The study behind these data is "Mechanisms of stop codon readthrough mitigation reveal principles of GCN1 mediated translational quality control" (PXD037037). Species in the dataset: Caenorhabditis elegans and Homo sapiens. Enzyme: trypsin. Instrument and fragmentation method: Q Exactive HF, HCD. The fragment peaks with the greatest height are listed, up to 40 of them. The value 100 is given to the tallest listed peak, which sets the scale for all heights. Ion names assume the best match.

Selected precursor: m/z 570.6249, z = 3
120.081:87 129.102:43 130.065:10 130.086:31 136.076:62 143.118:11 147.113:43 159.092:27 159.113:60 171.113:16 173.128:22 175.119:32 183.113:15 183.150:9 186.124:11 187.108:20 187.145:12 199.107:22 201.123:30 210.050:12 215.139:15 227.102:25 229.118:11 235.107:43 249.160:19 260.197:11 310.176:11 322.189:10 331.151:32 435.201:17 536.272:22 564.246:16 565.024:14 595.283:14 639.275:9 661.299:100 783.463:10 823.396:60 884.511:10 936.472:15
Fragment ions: -
Sequence: no reliable match